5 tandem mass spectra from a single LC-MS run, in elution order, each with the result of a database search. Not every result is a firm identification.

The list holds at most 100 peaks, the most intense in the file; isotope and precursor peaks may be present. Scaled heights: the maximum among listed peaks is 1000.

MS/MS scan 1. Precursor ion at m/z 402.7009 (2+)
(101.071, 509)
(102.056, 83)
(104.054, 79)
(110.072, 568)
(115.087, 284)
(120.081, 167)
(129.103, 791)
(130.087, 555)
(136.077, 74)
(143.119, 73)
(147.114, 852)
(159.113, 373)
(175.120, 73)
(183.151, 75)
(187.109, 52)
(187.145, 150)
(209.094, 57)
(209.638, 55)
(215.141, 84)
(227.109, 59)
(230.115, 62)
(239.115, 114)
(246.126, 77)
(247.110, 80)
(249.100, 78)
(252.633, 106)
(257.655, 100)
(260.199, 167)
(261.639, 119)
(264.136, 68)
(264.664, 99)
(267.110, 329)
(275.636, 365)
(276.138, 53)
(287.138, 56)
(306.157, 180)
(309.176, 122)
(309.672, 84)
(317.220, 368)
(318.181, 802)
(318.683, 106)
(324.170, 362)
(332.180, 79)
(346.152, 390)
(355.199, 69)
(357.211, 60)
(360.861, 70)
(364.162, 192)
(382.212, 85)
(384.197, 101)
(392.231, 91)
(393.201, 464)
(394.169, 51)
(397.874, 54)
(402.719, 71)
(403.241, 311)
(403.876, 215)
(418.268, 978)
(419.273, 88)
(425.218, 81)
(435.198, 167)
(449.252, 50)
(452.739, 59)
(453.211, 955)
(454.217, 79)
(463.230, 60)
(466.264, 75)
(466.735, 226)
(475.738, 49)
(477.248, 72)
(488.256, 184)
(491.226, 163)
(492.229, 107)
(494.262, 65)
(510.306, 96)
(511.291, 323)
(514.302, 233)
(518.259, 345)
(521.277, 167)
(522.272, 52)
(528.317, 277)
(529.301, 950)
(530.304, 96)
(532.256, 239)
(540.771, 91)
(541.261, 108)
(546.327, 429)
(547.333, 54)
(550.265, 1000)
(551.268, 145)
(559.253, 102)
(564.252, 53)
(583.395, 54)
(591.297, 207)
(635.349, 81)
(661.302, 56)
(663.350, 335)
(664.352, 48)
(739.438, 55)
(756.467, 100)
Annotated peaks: no assignments
Rank 1: unknown
Several fragments fit a peptide of similar m/z: SVHEPLQTGLK, 3+, precursor 403.56. Ions: 147.114 -> y1, 187.109 -> b2, 260.199 -> y2, 317.220 -> y3, 418.268 -> y4, 453.211 -> b4, 546.327 -> y5, 550.265 -> b5, 663.350 -> b6

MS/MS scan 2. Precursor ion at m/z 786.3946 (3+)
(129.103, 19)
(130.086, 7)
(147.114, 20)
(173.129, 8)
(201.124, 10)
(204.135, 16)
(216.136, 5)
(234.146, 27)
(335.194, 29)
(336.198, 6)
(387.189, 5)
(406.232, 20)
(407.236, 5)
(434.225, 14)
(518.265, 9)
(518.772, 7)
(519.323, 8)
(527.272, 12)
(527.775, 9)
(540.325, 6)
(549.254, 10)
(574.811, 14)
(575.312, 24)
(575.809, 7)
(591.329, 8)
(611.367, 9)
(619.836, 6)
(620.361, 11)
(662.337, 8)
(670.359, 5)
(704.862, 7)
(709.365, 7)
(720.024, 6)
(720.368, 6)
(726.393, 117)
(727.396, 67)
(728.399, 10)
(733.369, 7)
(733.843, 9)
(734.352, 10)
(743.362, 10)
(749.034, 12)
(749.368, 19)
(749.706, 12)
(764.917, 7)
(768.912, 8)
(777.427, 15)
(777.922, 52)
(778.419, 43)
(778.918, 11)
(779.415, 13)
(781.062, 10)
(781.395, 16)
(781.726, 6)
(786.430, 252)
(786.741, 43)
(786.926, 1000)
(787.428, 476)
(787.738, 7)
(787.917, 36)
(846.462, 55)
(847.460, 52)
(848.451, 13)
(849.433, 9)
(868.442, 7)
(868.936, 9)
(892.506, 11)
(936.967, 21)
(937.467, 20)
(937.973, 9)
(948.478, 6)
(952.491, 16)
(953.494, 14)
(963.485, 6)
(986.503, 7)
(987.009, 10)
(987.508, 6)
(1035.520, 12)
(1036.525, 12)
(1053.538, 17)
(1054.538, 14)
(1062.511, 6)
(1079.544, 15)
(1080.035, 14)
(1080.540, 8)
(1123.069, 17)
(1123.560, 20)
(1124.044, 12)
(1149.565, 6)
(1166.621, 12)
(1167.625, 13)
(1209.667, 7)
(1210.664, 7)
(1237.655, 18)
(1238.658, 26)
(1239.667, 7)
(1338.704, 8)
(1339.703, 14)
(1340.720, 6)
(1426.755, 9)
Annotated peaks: no assignments
Rank 1: unidentified
Several fragments fit a peptide of similar m/z: RGNIVADPETLATSK, 2+, precursor 786.43. Ions: 147.114 -> y1, 234.146 -> y2, 335.194 -> y3, 406.232 -> y4, 540.325 -> b5, 611.367 -> b6, 620.361 -> y6, 726.393 -> b7, 846.462 -> y8, 952.491 -> b9, 1053.538 -> b10, 1166.621 -> b11, 1237.655 -> b12, 1338.704 -> b13

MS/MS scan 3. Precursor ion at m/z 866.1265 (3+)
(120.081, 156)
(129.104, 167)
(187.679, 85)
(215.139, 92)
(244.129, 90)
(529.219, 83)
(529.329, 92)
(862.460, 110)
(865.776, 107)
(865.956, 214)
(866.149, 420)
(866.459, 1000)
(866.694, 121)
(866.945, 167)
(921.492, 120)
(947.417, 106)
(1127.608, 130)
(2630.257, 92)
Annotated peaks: no assignments
Rank 1: no peptide assigned

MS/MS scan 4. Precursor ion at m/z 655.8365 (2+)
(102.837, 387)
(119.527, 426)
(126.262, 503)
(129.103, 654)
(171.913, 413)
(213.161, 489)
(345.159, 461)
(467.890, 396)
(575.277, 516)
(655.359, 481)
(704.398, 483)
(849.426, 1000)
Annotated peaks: 704.398 -> y5, 129.103 -> y1-H2O
Rank 1: KPEDHQSWRK - about even, 60%

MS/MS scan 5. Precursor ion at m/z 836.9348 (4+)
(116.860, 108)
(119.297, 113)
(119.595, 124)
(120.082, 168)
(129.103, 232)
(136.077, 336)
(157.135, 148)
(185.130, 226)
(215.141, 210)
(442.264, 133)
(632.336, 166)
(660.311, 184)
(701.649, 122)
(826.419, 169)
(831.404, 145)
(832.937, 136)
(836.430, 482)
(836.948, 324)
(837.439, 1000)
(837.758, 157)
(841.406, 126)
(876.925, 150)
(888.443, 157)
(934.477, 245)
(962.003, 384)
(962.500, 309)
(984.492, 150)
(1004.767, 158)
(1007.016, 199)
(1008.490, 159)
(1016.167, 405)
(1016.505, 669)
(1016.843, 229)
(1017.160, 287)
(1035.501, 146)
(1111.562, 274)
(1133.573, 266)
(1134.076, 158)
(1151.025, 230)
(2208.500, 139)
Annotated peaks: no assignments
Rank 1: unidentified

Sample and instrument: The sample under study is from Acididesulfobacillus acetoxydans. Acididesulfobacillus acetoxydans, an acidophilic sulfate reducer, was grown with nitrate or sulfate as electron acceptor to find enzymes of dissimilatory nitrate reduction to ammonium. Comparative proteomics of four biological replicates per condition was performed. Conditions of this sample: strain: DSM 29876; material: cells; medium: anoxic basal medium with glycerol and yeast extract; time: mid-exponential phase; treatment: nitrate as electron acceptor (20 mM nitrate). Enzymatic digestion was performed using trypsin. Instrument and fragmentation method: Orbitrap Exploris 480, HCD.